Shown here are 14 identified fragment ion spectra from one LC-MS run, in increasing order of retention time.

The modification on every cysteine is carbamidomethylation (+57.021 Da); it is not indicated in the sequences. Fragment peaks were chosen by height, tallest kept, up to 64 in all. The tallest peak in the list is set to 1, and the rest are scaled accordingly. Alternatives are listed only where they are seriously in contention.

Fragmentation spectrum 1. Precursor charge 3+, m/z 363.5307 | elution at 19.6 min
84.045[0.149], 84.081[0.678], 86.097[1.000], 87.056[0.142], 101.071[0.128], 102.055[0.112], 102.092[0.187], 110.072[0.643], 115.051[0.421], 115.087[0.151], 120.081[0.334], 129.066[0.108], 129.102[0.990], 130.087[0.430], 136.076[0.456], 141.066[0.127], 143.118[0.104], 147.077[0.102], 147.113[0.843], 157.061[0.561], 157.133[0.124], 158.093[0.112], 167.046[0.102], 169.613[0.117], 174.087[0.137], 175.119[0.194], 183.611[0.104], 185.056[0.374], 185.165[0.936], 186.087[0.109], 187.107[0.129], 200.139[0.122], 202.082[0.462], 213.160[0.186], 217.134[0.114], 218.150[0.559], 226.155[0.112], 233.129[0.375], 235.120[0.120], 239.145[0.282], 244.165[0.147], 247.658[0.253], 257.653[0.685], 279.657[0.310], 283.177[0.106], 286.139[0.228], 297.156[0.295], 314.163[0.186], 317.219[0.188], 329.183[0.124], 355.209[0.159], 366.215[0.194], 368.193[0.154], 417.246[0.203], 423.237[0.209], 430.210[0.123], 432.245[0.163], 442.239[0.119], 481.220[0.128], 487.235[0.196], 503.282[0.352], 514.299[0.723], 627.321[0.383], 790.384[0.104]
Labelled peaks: y1 +K (147.113), y2 +A (218.150), y3 +V (317.219), y4 +D (432.245), y5 +A (503.282), b2 +KP (226.155), b3 +G (283.177), b4 +M(ox) (430.210), b5 +G (487.235), y1-H2O (129.102), y1-NH3 (130.087), y2-H2O (200.139), b4-CH4SO (366.215), b5-CH4SO (423.237), immonium K-NH3 (84.081)
Interpretation: KPGM(ox)GVADVAK
P(correct): 99%
Mods: oxidation on M4
Neutral mass: 1087.570 Da
Residues whose order the peaks leave open: K1-P2

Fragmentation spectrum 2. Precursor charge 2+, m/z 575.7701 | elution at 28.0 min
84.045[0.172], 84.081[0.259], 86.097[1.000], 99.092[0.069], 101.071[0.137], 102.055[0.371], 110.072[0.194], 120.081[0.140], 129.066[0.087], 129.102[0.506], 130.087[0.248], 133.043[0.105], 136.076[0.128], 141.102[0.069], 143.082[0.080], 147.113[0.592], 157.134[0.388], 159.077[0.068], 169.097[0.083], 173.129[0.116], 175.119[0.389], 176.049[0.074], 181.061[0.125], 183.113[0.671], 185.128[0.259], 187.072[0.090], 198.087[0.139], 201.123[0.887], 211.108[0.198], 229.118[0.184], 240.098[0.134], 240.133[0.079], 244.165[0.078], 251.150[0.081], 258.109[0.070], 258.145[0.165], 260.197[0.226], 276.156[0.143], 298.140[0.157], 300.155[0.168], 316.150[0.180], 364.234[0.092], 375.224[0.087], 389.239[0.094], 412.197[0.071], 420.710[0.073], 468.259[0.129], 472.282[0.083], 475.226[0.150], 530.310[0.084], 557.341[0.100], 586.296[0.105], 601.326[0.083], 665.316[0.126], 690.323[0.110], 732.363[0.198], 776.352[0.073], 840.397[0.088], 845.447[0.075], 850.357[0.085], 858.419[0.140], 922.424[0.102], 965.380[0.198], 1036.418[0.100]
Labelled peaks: y1 +K (147.113), y2 +E (276.156), y3 +L (389.239), y5 +EM(ox) (665.316), y7 +EQ (922.424), b2 +EV (229.118), y1-H2O (129.102), y1-NH3 (130.087), y2-H2O (258.145), y6-NH3 (776.352), y7-CH4SO (858.419), b2-H2O (211.108), a1 (102.055), a2 (201.123), immonium E-H2O (84.045), immonium K-NH3 (84.081), immonium L/I (86.097), immonium Q (101.071)
Interpretation: EVEQEM(ox)LEK
P(correct): 99%
Mods: oxidation on M6
Neutral mass: 1149.526 Da
Residues whose order the peaks leave open: E1-V2, E3-Q4, E5-M6

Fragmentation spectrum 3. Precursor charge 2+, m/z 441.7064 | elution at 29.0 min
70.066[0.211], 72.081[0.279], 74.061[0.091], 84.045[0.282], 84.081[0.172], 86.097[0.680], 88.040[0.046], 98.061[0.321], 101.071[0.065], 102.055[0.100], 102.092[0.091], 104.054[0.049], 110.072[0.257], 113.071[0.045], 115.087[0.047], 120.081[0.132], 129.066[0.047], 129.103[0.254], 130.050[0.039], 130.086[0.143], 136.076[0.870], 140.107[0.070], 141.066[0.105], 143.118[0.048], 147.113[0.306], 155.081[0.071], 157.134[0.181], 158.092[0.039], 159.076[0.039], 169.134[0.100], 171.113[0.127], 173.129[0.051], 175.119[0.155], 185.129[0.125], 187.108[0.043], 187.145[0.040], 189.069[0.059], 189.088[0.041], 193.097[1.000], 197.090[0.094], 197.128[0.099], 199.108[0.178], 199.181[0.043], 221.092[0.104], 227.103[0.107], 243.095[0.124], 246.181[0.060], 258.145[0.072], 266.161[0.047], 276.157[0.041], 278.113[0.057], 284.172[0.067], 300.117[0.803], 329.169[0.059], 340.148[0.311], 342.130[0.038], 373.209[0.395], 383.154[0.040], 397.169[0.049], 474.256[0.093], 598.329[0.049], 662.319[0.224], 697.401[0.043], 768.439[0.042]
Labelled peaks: y1 +K (147.113), y2 +E (276.157), y3 +P (373.209), y4 +T (474.256), y6 +GM (662.319), b2 +GY (221.092), b3 +G (278.113), y1-H2O (129.103), y1-NH3 (130.086), y2-H2O (258.145), a2 (193.097), immonium P (70.066), immonium T (74.061), immonium E-H2O (84.045), immonium K-NH3 (84.081), immonium E (102.055), immonium M (104.054), immonium Y (136.076)
Interpretation: GYGMTPEK
P(correct): 99%
Mods: none
Neutral mass: 881.398 Da
Residues whose order the peaks leave open: G1-Y2

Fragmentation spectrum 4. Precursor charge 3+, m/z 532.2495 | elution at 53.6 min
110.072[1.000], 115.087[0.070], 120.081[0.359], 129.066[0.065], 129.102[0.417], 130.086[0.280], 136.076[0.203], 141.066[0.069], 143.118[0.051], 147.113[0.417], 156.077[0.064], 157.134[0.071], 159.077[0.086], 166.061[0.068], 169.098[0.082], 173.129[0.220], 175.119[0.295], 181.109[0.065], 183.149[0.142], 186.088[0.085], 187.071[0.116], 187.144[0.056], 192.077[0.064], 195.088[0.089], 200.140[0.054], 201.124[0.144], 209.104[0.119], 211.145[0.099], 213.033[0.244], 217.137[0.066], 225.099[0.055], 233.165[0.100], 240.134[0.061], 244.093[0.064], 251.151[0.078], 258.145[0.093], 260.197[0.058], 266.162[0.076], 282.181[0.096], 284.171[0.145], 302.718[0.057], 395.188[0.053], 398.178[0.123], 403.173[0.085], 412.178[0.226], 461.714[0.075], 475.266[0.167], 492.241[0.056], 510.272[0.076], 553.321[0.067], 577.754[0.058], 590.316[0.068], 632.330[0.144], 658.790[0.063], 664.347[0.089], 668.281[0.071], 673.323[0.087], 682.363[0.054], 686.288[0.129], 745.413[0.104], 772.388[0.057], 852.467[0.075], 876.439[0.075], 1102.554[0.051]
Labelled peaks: y1 +K (147.113), y5 (673.323), y6 +V (772.388), b2 +HG (195.088), b6 (686.288), b7++ +H (412.178), b8++ +V (461.714), y1-H2O (129.102), y1-NH3 (130.086), y2-H2O (258.145), y4-H2O (492.241), b6-H2O (668.281), b7-H2O++ (403.173), b10-H2O++ (577.754), int GQ (186.088), int SH (225.099), immonium H (110.072), immonium F (120.081), immonium Y (136.076)
Interpretation: HGQFESHVYSFEK
P(correct): 90%
Mods: none
Neutral mass: 1593.727 Da
Residues whose order the peaks leave open: H1-G2, Q3-S6, Y9-E12

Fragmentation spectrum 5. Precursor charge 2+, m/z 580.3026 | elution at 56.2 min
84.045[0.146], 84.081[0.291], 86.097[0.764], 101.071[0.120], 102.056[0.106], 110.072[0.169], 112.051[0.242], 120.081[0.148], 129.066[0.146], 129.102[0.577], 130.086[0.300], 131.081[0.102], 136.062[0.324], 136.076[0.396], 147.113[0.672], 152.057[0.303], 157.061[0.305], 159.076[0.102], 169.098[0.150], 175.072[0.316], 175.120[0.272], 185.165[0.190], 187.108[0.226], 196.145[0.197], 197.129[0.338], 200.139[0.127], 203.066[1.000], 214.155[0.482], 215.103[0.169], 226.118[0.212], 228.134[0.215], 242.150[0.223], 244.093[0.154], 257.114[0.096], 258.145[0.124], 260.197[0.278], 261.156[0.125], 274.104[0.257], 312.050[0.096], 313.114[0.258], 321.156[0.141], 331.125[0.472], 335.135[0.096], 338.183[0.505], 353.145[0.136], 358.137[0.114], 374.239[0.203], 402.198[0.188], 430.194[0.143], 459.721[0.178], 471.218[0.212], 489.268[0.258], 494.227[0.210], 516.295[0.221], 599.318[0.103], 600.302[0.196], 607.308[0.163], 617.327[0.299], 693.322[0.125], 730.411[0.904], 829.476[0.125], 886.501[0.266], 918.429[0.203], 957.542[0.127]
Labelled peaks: y1 +K (147.113), y2 +I (260.197), y3 +N (374.239), y4 +D (489.268), y5 +Q (617.327), y6 +I (730.411), y7 +V (829.476), y8 +G (886.501), y9 +A (957.542), b2 +SD (203.066), b3 +A (274.104), b4 +G (331.125), b5 +V (430.194), y1-H2O (129.102), y1-NH3 (130.086), y5-H2O (599.318), y5-NH3 (600.302), b4-H2O (313.114), a2 (175.072), a5 (402.198), int AG (129.066), int NI-CO (200.139), int IQ-CO (214.155), int NI (228.134), int IQ (242.150), int QD (244.093), int QDN (358.137), int IQDN (471.218), immonium Q-NH3 (84.045), immonium K-NH3 (84.081), immonium L/I (86.097), immonium Q (101.071)
Interpretation: SDAGVIQDNIK
P(correct): 99%
Mods: none
Neutral mass: 1158.591 Da
Residues whose order the peaks leave open: S1-D2

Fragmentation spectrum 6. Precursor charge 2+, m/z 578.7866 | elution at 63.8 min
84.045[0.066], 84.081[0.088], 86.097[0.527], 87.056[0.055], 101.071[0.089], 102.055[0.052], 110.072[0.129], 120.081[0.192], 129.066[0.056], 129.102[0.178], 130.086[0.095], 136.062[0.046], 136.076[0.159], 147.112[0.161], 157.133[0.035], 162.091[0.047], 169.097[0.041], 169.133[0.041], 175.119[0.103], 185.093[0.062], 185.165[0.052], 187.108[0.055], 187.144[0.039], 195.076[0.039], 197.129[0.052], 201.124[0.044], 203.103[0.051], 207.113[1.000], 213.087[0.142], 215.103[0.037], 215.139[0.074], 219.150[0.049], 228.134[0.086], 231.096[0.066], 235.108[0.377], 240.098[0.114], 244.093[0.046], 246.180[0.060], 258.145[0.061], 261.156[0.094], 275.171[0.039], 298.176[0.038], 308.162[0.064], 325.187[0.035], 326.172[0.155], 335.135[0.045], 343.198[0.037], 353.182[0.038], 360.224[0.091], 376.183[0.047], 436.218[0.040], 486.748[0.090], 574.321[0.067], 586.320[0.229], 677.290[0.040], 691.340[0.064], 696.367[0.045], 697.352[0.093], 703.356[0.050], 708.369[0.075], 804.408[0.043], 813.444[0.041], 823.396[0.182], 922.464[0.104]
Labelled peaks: y1 +K (147.112), y2 +V (246.180), y3 +N (360.224), y6 +QGY (708.369), y7 +D (823.396), y8 +V (922.464), b2 +SF (235.108), y1-H2O (129.102), y1-NH3 (130.086), y3-NH3 (343.198), y6-NH3 (691.340), a2 (207.113), int GYN (335.135), immonium Q-NH3 (84.045), immonium K-NH3 (84.081), immonium N (87.056), immonium Q (101.071), immonium F (120.081), immonium Y (136.076)
Interpretation: SFVDQGYNVK
P(correct): 99%
Mods: none
Neutral mass: 1155.559 Da
Residues whose order the peaks leave open: S1-F2, Q5-Y7

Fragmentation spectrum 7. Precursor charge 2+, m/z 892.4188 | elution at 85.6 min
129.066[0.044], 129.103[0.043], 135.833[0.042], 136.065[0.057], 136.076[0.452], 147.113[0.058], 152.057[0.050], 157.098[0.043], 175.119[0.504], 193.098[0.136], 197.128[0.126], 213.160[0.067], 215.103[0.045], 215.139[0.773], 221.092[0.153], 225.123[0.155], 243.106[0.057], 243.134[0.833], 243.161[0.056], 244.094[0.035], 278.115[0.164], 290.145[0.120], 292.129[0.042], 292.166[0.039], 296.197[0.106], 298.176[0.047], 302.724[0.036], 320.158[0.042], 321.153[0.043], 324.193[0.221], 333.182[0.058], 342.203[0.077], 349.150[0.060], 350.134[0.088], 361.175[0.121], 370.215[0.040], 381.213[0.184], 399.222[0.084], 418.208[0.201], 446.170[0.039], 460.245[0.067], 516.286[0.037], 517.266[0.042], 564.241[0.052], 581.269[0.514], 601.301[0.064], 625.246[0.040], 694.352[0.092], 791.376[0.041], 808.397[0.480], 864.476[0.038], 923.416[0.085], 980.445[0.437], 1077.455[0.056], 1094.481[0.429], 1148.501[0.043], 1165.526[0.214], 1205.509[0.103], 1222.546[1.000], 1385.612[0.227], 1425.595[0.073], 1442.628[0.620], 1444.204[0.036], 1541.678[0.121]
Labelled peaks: y1 +R (175.119), y2 +D (290.145), y3 +Q (418.208), y4 +Y (581.269), y5 +I (694.352), y6 +N (808.397), y7 +D (923.416), y8 +G (980.445), y9 +N (1094.481), y10 +A (1165.526), y11 +G (1222.546), y12 +Y (1385.612), y13 +G (1442.628), b2 +EL (243.134), b3 +V (342.203), b4 +G (399.222), y4-NH3 (564.241), y6-NH3 (791.376), y9-NH3 (1077.455), y10-NH3 (1148.501), y11-NH3 (1205.509), y13-NH3 (1425.595), b2-H2O (225.123), b3-H2O (324.193), b4-H2O (381.213), b6-H2O (601.301), a2 (215.139), int GA (129.066), int VG-CO (129.103), int VG (157.098), int GY-CO (193.098), int LV (213.160), int GY (221.092), int QD (244.094), int GYG (278.115), int YQ (292.129), int VGY (320.158), int GYGA (349.150), immonium Y (136.076)
Interpretation: ELVGYGANGDNIYQDR
P(correct): 99%
Mods: none
Neutral mass: 1782.823 Da
Residues whose order the peaks leave open: E1-L2

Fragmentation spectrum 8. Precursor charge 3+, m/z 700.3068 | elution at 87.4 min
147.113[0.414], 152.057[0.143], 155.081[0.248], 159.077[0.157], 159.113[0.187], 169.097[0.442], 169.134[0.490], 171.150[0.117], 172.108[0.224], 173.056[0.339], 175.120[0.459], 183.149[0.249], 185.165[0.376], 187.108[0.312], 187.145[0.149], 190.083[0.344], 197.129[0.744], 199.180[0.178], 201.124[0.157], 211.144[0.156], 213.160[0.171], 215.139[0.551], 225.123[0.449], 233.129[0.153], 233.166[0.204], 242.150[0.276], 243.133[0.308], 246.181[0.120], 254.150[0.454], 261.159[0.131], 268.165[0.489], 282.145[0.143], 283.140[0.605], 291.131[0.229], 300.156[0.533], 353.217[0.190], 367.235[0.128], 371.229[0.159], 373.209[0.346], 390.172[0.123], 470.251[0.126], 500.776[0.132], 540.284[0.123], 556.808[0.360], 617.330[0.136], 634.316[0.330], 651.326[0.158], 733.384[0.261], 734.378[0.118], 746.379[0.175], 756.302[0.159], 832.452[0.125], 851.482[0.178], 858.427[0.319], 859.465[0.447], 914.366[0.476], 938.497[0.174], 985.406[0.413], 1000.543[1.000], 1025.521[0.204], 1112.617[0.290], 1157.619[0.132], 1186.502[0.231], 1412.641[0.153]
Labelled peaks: y1 +K (147.113), y3 +HW (470.251), y6 +PYQ (858.427), b2 +LE (243.133), b3 +M(ox) (390.172), b2-H2O (225.123), a2 (215.139)
Interpretation: LEM(ox)VACQYDDPYQHWK
P(correct): 90%
Mods: oxidation on M3
Neutral mass: 2097.899 Da
Residues whose order the peaks leave open: L1-E2, V4-D10, P11-Q13, H14-W15

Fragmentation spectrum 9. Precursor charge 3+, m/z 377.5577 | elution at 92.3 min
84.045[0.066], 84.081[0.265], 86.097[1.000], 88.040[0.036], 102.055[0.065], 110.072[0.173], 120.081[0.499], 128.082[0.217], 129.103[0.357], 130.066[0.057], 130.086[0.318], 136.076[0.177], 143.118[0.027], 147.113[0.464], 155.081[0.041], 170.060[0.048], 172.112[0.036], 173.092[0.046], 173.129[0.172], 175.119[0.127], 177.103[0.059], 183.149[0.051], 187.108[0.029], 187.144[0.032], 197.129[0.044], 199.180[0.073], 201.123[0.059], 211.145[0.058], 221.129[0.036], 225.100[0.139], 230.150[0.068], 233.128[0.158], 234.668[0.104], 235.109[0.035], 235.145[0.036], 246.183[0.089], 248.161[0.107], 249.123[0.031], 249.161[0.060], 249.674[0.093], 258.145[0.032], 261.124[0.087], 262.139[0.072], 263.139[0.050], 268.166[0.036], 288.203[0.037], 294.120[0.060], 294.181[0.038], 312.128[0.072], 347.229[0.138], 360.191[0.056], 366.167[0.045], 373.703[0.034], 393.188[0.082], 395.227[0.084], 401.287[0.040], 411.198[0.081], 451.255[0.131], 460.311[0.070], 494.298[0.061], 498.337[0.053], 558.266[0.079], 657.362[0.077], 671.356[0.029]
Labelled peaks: y1 +K (147.113), y2 +V (246.183), y3 +T (347.229), y4 +I (460.311), b2 +SH (225.100), b3 +S (312.128), b4 +V (411.198), b5 +F (558.266), b6 +L (671.356), y1-H2O (129.103), y1-NH3 (130.086), b3-H2O (294.120), b4-H2O (393.188), int TV-CO (173.129), int SV (187.108), int TV (201.123), immonium K-NH3 (84.081), immonium L/I (86.097), immonium H (110.072), immonium F (120.081)
Interpretation: SHSVFLITVK
P(correct): 99%
Mods: none
Neutral mass: 1129.651 Da
Residues whose order the peaks leave open: S1-H2

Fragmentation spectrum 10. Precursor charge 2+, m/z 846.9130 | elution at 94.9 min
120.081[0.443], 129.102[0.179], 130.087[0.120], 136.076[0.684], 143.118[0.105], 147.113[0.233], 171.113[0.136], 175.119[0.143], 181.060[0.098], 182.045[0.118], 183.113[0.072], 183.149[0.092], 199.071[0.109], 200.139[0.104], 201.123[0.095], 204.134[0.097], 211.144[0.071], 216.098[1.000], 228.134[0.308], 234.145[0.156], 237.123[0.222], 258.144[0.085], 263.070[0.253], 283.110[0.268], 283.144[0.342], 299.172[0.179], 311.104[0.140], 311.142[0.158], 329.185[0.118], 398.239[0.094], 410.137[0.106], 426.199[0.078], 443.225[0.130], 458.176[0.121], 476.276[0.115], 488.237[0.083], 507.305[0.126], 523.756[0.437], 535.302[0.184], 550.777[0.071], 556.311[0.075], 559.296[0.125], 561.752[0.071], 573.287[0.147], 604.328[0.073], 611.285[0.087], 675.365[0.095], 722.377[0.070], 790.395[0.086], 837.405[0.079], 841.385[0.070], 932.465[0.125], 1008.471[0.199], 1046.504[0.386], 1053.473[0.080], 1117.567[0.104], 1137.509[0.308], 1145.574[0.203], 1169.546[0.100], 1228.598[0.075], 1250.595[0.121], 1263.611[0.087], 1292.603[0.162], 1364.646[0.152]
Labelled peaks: y1 +K (147.113), y2 +S (234.145), y4 +EI (476.276), y5 +Q (604.328), y6 +A (675.365), y7 +D (790.395), y9 +SM (1008.471), y10 +E (1137.509), y11 +I (1250.595), y12 +N (1364.646), b2 +SQ (216.098), b3 +I (329.185), b4 +N (443.225), b5 +I (556.311), y1-H2O (129.102), y1-NH3 (130.087), b2-NH3 (199.071), b4-NH3 (426.199)
Interpretation: SQINIESMDAQEISK
P(correct): 99%
Mods: none
Neutral mass: 1691.811 Da
Residues whose order the peaks leave open: S1-Q2, S7-M8, E12-I13

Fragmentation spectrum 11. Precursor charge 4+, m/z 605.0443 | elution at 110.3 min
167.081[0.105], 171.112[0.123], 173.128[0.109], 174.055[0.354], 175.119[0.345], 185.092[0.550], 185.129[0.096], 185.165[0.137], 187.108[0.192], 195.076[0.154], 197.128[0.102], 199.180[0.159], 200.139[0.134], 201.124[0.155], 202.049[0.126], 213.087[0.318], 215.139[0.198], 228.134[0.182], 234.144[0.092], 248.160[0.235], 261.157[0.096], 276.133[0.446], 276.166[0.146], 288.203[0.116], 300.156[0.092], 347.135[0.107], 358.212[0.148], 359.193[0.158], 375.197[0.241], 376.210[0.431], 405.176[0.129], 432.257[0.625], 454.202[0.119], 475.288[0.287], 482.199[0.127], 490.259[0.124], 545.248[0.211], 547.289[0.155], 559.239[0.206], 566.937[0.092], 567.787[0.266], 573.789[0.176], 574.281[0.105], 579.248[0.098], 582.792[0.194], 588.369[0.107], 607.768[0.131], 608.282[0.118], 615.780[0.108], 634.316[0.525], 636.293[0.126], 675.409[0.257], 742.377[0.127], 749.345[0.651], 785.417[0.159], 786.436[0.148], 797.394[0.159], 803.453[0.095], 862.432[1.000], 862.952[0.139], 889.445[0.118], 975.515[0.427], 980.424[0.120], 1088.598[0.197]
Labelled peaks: y1 +R (175.119), y2 +T (276.166), y4 +GV (432.257), y5 +D (547.289), y6 +S (634.316), y7 +D (749.345), y8 +I (862.432), y9 +I (975.515), y10 +L (1088.598), b2 +DP (213.087), y3-NH3 (358.212), b2-H2O (195.076), a2 (185.092), int PWNTH (636.293)
Interpretation: DPSDAAHPWNTHLIIDSDGVTR
P(correct): 90%
Mods: none
Neutral mass: 2416.148 Da
Residues whose order the peaks leave open: D1-P2, S3-H12, G19-V20

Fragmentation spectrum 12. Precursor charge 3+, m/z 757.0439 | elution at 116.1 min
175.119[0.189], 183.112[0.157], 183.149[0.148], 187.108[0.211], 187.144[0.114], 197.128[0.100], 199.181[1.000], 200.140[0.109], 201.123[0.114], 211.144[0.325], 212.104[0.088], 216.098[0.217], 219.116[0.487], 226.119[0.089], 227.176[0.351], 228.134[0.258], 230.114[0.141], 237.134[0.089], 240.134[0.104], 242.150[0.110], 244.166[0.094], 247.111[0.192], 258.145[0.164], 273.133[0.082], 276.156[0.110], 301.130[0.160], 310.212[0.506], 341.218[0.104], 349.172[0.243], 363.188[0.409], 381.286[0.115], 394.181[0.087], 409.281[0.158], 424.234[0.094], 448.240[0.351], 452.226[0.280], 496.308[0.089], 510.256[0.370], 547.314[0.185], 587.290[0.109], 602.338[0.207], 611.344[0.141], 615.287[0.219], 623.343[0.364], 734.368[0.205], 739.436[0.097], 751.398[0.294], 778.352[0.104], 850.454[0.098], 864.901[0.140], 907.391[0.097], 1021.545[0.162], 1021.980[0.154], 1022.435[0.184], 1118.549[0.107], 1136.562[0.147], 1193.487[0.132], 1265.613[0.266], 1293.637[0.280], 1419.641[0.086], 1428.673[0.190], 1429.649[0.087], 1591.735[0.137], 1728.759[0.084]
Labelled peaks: y2 +EK (276.156), y3 +S (363.188), y4 +F (510.256), y5 +L (623.343), y6 +Q (751.398), y7 +V (850.454), y9 +GN (1021.545), y10 +D (1136.562), y11 +E (1265.613), y12 +Y (1428.673), y13 +Y (1591.735), y14++ +H (864.901), y17++ +SQV (1021.980), b2 +IL (227.176), b12 (1419.641), y2-H2O (258.145), y6-NH3 (734.368), y10-H2O (1118.549), a2 (199.181), int VQL (341.218), int SQVH (452.226)
Interpretation: ILSQVHYYEDGNVQLFSEK
P(correct): 99%
Mods: none
Neutral mass: 2268.110 Da
Residues whose order the peaks leave open: S3-V5, G11-N12, E18-K19

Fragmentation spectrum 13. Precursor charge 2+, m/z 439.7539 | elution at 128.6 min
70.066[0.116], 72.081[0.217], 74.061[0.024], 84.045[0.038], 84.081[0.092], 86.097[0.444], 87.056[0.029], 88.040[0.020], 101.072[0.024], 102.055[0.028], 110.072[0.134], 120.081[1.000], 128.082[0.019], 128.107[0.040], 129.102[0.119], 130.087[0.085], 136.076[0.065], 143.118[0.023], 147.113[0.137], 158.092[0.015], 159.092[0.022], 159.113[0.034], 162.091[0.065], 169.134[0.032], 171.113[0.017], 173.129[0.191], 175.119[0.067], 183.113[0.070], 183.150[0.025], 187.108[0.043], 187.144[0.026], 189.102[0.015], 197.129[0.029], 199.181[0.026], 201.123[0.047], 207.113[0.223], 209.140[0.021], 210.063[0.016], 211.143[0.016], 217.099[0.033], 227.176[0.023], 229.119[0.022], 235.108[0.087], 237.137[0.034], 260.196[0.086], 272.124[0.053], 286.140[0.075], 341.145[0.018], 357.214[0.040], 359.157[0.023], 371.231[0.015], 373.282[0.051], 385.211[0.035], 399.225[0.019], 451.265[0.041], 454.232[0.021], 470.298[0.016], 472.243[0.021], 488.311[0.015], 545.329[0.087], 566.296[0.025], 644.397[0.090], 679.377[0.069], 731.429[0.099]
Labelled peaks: y1 +K (147.113), y2 +L (260.196), y3 +L (373.282), y4 +D (488.311), y5 +G (545.329), y6 +V (644.397), y7 +S (731.429), b2 +FS (235.108), y1-H2O (129.102), y1-NH3 (130.087), y4-H2O (470.298), y7-H2O++ (357.214), b2-H2O (217.099), a2 (207.113), int SV-CO (159.113), int SV (187.108), int LL-CO (199.181), int DL-CO (201.123), int LL (227.176), int DL (229.119), int VGD (272.124), int GDL (286.140), int SVGD (359.157), int VGDL (385.211), int GDLL (399.225), immonium V (72.081), immonium K-NH3 (84.081), immonium L/I (86.097), immonium D (88.040), immonium F (120.081)
Interpretation: FSVGDLLK
P(correct): 99%
Mods: none
Neutral mass: 877.493 Da
Residues whose order the peaks leave open: none

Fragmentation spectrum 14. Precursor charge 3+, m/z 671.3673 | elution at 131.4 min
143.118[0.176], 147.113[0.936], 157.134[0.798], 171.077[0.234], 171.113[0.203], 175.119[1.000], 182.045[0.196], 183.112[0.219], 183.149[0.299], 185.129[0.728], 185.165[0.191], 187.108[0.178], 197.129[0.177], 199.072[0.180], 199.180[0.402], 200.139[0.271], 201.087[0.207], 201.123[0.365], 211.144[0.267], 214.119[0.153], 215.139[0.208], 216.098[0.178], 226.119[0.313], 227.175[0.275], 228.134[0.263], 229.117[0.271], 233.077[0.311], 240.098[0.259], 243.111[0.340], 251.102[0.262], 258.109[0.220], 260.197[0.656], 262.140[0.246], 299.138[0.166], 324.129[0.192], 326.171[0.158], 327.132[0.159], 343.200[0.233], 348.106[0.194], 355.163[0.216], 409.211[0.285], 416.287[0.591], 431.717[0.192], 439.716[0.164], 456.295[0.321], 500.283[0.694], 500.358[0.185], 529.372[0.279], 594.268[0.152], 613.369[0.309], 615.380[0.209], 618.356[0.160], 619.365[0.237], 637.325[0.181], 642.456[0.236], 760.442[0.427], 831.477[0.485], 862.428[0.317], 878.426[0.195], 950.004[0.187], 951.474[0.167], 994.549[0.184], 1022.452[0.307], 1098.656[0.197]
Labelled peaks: y1 +K (147.113), y2 +I (260.197), y4 +GV (416.287), y5 +I (529.372), y6 +L (642.456), y10 (1098.656), y11++ +H (618.356), y17++ (950.004), b2 +IA (185.129), a2 (157.134)
Interpretation: IAEQSFTHDNNLLIGVIK
P(correct): 99%
Mods: none
Neutral mass: 2011.080 Da
Residues whose order the peaks leave open: E3-T7, D9-L12, G15-V16

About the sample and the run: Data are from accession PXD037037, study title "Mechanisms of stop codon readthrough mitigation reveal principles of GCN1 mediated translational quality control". Species listed for the study: Caenorhabditis elegans and Homo sapiens. Protein digestion was performed with trypsin. Spectra were recorded on Q Exactive HF using HCD fragmentation.